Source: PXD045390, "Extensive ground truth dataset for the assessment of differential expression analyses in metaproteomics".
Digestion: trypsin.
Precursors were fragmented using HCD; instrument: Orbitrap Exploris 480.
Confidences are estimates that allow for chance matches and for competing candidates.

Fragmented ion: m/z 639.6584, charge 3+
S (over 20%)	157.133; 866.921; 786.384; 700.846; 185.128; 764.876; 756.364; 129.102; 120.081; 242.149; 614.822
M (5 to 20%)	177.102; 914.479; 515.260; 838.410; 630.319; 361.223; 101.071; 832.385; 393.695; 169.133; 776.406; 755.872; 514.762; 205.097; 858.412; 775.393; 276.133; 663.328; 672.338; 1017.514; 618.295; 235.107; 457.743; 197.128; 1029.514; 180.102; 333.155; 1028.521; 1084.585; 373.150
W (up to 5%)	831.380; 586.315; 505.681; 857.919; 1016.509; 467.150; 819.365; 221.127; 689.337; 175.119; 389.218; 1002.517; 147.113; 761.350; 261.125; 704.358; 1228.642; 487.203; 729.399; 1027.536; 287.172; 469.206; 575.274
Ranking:
  ALGFQGDGSGIKPASNGNAR (99%)
Modifications: none
Formula: C80H129N27O28
Monoisotopic mass: 1915.9500 Da
Precursor error: +1.7 ppm
Matched intensity: 76%
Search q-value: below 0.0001
Stretches of unproven order: A1-L2, D7-G8, G10-I11, S15-A19
Ions assigned: 101.07 = imm. Q | 120.08 = imm. F | 157.13 = a2+ | 175.12 = y1+ | 177.10 = internal-GF-CO | 185.13 = b2+ | 205.10 = internal-GF | 242.15 = b3+ | 276.13 = internal-FQ | 333.16 = internal-GFQ | 361.22 = a4+ | 389.22 = b4+ | 393.70 = y8++ | 457.74 = y9++ | 586.32 = y12++ | 614.82 = b13++ | 618.30 = y6+ | 663.33 = y14-H2O++ | 672.34 = y14++ | 700.85 = y15++ | 755.87 = y16-H2O++ | 756.36 = y16-NH3++ | 764.88 = y16++ | 786.38 = y8+ | 838.41 = y17++ | 857.92 = y18-H2O++ | 858.41 = y18-NH3++ | 866.92 = y18++ | 914.48 = y9+ | 1084.59 = y11+